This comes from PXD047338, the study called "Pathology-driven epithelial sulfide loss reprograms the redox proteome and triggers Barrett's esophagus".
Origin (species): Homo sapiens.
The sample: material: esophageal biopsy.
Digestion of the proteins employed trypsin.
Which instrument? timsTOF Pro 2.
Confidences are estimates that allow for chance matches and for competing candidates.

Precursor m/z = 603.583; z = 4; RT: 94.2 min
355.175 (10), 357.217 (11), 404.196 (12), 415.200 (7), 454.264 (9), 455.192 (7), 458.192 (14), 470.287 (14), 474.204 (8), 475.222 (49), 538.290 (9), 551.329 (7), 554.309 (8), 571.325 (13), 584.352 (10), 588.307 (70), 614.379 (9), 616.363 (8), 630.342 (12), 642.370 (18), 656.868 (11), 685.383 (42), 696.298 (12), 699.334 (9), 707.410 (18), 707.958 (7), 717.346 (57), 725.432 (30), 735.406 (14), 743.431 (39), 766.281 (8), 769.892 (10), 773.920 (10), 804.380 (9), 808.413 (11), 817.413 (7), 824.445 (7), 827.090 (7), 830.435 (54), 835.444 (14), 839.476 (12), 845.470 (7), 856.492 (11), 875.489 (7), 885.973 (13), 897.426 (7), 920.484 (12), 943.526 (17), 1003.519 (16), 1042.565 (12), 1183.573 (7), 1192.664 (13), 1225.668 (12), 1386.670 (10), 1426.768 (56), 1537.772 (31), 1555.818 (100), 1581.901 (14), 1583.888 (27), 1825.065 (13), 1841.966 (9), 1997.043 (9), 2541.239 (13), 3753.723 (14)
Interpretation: DKILTATIENNRVILEIDNAR
Confidence: confident, 99%
Alternatives: -
PTMs: none | Monoisotopic mass: 2410.3180 Da | Share of listed intensity explained: 55% | Bond coverage: 12 of 20 | Protein match: Keratin, type I cytoskeletal 13 (KRT13, P13646) | Taxon: Homo sapiens | Observed mass: 2410.303 Da
Peaks accounted for:
* 1555.818 = y(13)
* 588.307 = y(5)
* 717.346 = y(6)
* 1426.768 = y(12)
* 830.435 = y(7)
* 475.222 = y(4)
* 685.383 = b(12)^2
* 743.431 = b(7)
* 725.432 = b(7)-H2O
* 642.370 = b(6)
* 943.526 = y(8)
* 1581.901 = b(14)
* 458.192 = y(4)-NH3
* 839.476 = b(8)-NH3
* 357.217 = b(3)
* 656.868 = y(11)^2
* 769.892 = y(13)-NH3^2
* 699.334 = y(6)-H2O
* 554.309 = b(5)-NH3